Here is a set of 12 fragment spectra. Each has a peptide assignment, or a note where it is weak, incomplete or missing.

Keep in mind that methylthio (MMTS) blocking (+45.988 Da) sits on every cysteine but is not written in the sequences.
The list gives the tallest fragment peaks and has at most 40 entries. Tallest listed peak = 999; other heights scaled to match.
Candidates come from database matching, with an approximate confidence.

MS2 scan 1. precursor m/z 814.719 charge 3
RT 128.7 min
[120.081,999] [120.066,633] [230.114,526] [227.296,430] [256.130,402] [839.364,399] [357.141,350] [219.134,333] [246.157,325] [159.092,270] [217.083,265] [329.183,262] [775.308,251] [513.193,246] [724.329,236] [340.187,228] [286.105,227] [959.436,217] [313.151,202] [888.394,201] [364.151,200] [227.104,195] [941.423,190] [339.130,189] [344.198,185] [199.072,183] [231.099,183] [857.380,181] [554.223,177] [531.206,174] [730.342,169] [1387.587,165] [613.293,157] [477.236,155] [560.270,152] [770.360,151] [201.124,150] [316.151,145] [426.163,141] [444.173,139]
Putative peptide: ESSASSPELATEESISEFLTQVT
Confidence: highly likely, 90%
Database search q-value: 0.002; Precursor neutral mass: 2441.135 Da
Explained peaks: immonium F 120.081, y1 120.066, int. TQ 230.114, b4-H2O 357.141, y2 219.134, b2 217.083, y3-H2O 329.183, b8 775.308, int. PEL 340.187, b3-H2O 286.105, b10 959.436, b9 888.394, int. SEF 364.151, int. PE 227.104, b10-H2O 941.423, b2-H2O 199.072, int. TE 231.099, b6-H2O 531.206, b14-H2O 1387.587, int. ISEF 477.236, y2-H2O 201.124, b5-H2O 444.173

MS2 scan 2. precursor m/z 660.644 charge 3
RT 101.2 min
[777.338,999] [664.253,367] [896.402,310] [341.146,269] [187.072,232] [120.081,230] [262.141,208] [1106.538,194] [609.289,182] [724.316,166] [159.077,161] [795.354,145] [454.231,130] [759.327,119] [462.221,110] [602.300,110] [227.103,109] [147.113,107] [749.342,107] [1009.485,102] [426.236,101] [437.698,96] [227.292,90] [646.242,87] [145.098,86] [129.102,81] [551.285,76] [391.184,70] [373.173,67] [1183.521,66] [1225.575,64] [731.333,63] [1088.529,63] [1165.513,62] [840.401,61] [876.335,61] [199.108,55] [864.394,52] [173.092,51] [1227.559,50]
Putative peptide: DAIPENLPPLTADFAEDK, carrying an aluminium ion in place of three protons (+23.958 Da) at an undetermined site
Confidence: highly likely, 90%
Precursor neutral mass: 1978.910 Da
Explained peaks: b7 777.338, b6 664.253, y8 896.402, b2 187.072, immonium F 120.081, y2 262.141, y10 1106.538, y5 609.289, y6 724.316, a2 159.077, y7 795.354, b7-H2O 759.327, y4 462.221, y11^2 602.300, y1 147.113, a7 749.342, y9 1009.485, b6-H2O 646.242, int. TA-CO 145.098, y1-H2O 129.102, y3 391.184, y3-H2O 373.173, y10-H2O 1088.529, int. TA 173.092

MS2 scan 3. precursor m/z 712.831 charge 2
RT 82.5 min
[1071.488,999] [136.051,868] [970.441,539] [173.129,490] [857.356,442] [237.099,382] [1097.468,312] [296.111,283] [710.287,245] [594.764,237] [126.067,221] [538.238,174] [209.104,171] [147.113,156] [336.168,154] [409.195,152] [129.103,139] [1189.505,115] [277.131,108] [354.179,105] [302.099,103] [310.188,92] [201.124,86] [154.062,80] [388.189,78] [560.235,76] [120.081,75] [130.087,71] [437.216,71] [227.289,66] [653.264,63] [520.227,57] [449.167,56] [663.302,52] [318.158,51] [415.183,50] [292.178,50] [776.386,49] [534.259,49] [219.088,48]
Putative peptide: SLH[Oxidation]TLFGDELCK
Confidence: highly likely, 90%
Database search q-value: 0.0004; Precursor neutral mass: 1423.647 Da
Explained peaks: y9 1071.488, y8 970.441, a2 173.129, y7 857.356, y2 296.111, y6 710.287, y4 538.238, y1 147.113, b3-H2O 336.168, y3 409.195, y1-H2O 129.103, b3 354.179, int. GDE 302.099, b2 201.124, immonium F 120.081, y1-NH3 130.087, b4-H2O 437.216, y5 653.264, y4-H2O 520.227, int. FGDE 449.167, int. GDEL 415.183

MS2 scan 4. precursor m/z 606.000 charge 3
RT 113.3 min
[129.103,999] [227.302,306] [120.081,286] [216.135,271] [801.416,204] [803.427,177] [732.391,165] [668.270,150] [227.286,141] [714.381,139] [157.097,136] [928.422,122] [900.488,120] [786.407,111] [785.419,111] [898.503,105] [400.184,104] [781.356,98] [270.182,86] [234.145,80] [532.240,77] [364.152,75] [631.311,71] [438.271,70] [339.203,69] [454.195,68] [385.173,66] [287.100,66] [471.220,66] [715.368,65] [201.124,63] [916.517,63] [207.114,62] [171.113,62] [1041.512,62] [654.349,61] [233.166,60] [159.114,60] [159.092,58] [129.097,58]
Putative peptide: GVLSVS[Dehydrated]EFVLAGDNLVSK
Confidence: less likely, 30%
Other contenders: GVLS[Dehydrated]VSEFVLAGDNLVSK - less likely, 30%; GVLSVSE[Dehydrated]FVLAGDNLVSK - less likely, 25%
Precursor neutral mass: 1814.978 Da
Explained peaks (first sequence): a2 129.103, immonium F 120.081, y2-H2O 216.135, b8 801.416, y8 803.427, y7 732.391, y7-H2O 714.381, b2 157.097, b9 900.488, y8-NH3 786.407, y8-H2O 785.419, y9-H2O 898.503, int. GDNL 400.184, b3 270.182, y2 234.145, b5-H2O 438.271, b4-H2O 339.203, int. SVS[Dehydrated]E 385.173, int. GDN 287.100, y7-NH3 715.368, int. LS 201.124, y9 916.517, b7 654.349

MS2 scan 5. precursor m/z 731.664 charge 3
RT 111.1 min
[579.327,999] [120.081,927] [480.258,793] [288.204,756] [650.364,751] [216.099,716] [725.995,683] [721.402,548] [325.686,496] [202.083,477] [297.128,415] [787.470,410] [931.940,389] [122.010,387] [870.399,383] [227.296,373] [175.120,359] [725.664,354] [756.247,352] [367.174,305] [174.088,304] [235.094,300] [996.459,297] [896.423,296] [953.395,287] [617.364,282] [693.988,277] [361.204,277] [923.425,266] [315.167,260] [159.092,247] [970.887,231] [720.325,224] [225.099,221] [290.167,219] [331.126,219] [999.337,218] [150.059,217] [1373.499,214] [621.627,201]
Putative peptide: NSEAFSSNSIAMEGILSELR and a calcium ion in place of two protons (+37.947 Da), position not fixed by the fragments
Confidence: about even, 40%
Precursor neutral mass: 2191.970 Da
Explained peaks: immonium F 120.081, y2 288.204, prec-NH3^3 725.995, b2 202.083, y7 787.470, y17^2 931.940, y1 175.120, prec-H2O^3 725.664, a2 174.088, y18^2 996.459, y16^2 896.423, y5 617.364, y17-NH3^2 923.425, int. NSI 315.167, b3 331.126, y17^3 621.627

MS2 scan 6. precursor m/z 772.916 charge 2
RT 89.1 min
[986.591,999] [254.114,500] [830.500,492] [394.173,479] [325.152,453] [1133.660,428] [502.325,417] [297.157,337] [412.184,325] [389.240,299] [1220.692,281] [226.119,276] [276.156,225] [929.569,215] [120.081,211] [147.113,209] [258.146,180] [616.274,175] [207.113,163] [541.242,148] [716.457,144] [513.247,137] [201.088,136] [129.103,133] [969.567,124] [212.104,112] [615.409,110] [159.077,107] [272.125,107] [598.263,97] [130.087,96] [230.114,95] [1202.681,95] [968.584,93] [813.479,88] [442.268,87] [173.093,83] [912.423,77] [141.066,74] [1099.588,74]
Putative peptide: unassigned
Precursor neutral mass: 1543.817 Da

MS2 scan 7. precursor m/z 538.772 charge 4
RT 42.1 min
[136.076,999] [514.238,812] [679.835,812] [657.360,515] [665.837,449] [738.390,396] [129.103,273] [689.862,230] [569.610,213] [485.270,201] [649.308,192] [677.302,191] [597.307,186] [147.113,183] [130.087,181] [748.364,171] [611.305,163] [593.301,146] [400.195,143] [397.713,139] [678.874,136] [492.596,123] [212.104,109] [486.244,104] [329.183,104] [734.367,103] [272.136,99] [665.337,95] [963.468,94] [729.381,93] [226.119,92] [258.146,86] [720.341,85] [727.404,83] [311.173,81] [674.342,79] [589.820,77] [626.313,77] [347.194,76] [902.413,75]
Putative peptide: unknown
Precursor neutral mass: 2151.059 Da

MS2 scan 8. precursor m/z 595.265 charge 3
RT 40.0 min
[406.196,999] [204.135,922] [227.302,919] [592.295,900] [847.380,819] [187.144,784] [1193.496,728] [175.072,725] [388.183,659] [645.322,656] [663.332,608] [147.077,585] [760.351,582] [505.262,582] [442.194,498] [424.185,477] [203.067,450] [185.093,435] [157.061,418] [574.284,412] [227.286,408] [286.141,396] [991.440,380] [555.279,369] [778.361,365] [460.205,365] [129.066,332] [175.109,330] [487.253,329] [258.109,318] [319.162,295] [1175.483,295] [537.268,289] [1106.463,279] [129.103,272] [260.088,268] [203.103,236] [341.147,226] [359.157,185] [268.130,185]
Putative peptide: SSTTTISDGSS[Dehydrated]DASVSDGK
Confidence: less likely, 30%
Other contenders: SSTTTISDGSSD[Dehydrated]ASVSDGK - less likely, 20%; SSTTTISDGSSDAS[Dehydrated]VSDGK - less likely, 15%; SSTTTISDGSSDASVS[Dehydrated]DGK - less likely, 15%
Precursor neutral mass: 1782.773 Da
Explained peaks (first sequence): y4 406.196, y2 204.135, y6 592.295, y9 847.380, y13 1193.496, b2 175.072, y4-H2O 388.183, y7-H2O 645.322, y7 663.332, a2 147.077, y8-H2O 760.351, y5 505.262, int. SD 203.067, int. TT-H2O 185.093, b2-H2O 157.061, y6-H2O 574.284, y11 991.440, y8 778.361, b5-H2O 460.205, int. TT-CO 175.109, y5-H2O 487.253, b3-H2O 258.109, y3 319.162, y13-H2O 1175.483, y12 1106.463, y1-H2O 129.103, int. SDG 260.088, int. TT 203.103, b4-H2O 359.157

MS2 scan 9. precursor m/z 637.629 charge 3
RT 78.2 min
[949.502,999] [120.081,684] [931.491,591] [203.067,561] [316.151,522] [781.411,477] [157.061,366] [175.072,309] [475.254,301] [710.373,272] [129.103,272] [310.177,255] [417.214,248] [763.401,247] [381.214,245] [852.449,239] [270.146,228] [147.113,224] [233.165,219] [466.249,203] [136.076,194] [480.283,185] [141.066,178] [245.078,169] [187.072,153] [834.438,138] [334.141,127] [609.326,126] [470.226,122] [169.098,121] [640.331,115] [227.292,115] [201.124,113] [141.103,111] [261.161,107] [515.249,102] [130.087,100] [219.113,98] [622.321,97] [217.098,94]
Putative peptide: SDLFADESN[Ammonia-loss]PAATEVAYK
Confidence: more likely than not, 70%
Precursor neutral mass: 1909.865 Da
Explained peaks: y9 949.502, immonium F 120.081, y9-H2O 931.491, b2 203.067, b3 316.151, y7 781.411, a2 175.072, y9^2 475.254, y6 710.373, y1-H2O 129.103, y2 310.177, y7-H2O 763.401, y3 381.214, y8 852.449, y1 147.113, int. LF-CO 233.165, y9-H2O^2 466.249, immonium Y 136.076, y4 480.283, int. DE 245.078, int. AD 187.072, y8-H2O 834.438, int. FAD 334.141, y5 609.326, int. PAATE 470.226, int. PA 169.098, int. PA-CO 141.103, int. LF 261.161, y10-NH3^2 515.249, y1-NH3 130.087, int. FA 219.113

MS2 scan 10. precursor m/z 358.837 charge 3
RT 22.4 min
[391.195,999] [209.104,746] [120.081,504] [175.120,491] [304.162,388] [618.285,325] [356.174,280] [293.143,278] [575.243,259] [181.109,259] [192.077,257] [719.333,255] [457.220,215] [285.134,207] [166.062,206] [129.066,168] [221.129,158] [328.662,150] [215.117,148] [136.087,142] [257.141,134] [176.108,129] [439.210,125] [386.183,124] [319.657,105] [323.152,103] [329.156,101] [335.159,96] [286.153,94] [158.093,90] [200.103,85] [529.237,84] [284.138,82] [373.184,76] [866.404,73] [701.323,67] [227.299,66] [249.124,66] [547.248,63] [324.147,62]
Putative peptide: AHFTASS[Dehydrated]SER
Confidence: about even, 45%
Other contenders: AHFTAS[Dehydrated]SSER - less likely, 35%; AHFTASSS[Dehydrated]ER - less likely, 5%
Precursor neutral mass: 1073.489 Da
Explained peaks (first sequence): y3 391.195, b2 209.104, immonium F 120.081, y1 175.120, y2 304.162, y6 618.285, b3 356.174, a2 181.109, y7 719.333, b4 457.220, int. HF 285.134, int. FT-CO 221.129, int. HF-CO 257.141, b4-H2O 439.210, int. HFT 386.183, y9^3 335.159, y2-H2O 286.153, y1-NH3 158.093, y5-H2O 529.237, y3-H2O 373.184, y8 866.404, y7-H2O 701.323, int. FT 249.124, y5 547.248

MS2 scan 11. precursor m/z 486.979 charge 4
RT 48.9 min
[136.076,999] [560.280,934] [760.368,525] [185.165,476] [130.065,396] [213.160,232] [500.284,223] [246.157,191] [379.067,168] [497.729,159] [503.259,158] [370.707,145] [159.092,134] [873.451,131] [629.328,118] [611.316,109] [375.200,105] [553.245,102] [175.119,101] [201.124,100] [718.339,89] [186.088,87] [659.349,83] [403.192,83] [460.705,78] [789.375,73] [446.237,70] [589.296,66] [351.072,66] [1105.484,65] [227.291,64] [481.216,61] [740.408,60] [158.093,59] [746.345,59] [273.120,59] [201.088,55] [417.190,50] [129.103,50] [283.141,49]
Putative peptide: NAHSAT[Dehydrated]TWSGQYVGGAEAR
Confidence: less likely, 30%
Other contenders: NAHSATT[Dehydrated]WSGQYVGGAEAR - less likely, 30%; NAHSATTWS[Dehydrated]GQYVGGAEAR - less likely, 20%
Precursor neutral mass: 1943.887 Da
Explained peaks (first sequence): immonium Y 136.076, y6 560.280, y2 246.157, y5 503.259, immonium W 159.092, y3 375.200, b11-H2O^2 553.245, y1 175.119, b2 186.088, y7 659.349, y8-NH3^2 403.192, b9-H2O^2 460.705, y4 446.237, b11-H2O 1105.484, b5 481.216, a2 158.093, int. SGQ 273.120, int. AE 201.088, b8-H2O^2 417.190

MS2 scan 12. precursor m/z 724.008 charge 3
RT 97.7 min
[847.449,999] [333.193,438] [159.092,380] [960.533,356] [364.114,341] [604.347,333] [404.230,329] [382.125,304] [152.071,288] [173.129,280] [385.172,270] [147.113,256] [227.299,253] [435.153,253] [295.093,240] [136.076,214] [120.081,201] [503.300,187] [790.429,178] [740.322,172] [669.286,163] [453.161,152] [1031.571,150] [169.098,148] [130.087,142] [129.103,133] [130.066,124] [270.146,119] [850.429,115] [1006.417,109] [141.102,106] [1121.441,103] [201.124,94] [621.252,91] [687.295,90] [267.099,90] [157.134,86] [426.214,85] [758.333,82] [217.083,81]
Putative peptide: not identified
Precursor neutral mass: 2169.002 Da

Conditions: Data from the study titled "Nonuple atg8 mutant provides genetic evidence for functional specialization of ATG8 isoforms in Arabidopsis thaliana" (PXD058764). The biological material was derived from Arabidopsis thaliana. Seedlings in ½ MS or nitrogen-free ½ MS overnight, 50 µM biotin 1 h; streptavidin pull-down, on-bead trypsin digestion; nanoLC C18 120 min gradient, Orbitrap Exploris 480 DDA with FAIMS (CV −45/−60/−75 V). Digestion was done with trypsin. How were the spectra acquired? On Orbitrap Exploris 480, using HCD.